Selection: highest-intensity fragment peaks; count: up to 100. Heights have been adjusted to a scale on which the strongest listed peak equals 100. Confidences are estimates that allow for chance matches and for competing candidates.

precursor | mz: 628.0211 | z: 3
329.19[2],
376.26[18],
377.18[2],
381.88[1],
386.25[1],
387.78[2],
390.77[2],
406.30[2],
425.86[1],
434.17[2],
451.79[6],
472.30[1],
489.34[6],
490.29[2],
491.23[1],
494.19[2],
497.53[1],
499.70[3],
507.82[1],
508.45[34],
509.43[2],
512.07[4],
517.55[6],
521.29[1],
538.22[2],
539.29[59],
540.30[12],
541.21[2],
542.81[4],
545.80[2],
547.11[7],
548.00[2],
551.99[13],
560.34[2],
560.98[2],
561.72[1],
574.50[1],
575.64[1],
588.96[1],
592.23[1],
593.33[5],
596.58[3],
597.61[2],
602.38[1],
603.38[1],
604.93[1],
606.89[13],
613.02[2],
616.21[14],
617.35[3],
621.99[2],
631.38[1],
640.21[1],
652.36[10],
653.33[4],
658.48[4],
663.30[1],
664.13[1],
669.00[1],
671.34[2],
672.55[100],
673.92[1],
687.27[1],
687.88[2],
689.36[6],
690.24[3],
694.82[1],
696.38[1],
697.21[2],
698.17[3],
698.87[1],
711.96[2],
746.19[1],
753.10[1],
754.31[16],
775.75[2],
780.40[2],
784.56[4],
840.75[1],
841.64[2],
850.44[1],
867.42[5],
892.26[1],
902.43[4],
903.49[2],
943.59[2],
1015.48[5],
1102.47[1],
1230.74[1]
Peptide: [TMT6plex]-SISPC[Carbamidomethyl]QISQIYK[TMT6plex] [0.99]
Modifications: a TMT 6/10/11-plex tag on the N-terminus, carbamidomethylation on C5 and a TMT 6/10/11-plex tag on K12; Elemental formula: C78[13C]8H142N18[15N]2O24S; Protein: Alpha-globin transcription factor CP2 (TFCP2, Q12800); Organism: Homo sapiens; Precursor neutral mass: 1881.041 Da; Peptide ends: one end was not made by the enzyme
Matched peaks: 376.26 = y1 | 377.18 = y1 M+1 | 434.17 = y5^2+ | 451.79 = b6^2+ | 489.34 = a3 | 508.45 = b7^2+ | 539.29 = y2 | 540.30 = y2 M+1 | 542.81 = b8-H2O^2+ | 551.99 = b8^2+ | 606.89 = b9-H2O^2+ | 616.21 = b9^2+ | 621.99 = parent-H2O^3+ | 652.36 = y3 | 653.33 = y3 M+1 | 672.55 = b10^2+ | 754.31 = b11^2+ | 780.40 = y4 | 867.42 = y5 | 902.43 = b6 | 903.49 = b6 M+1 | 1015.48 = b7

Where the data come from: The specimen is from Homo sapiens. Recorded for this sample: material: cells (streptavidin-enriched proximity-labeled proteins); genotype: doxycycline-inducible AT1R-APEX overexpression; extract: biotin-streptavidin enrichment; method: TMT multiplexed labeling, Orbitrap. Cleaved with trypsin. Fragmentation method: CID. The fragment scans are low resolution (about ±0.5 m/z).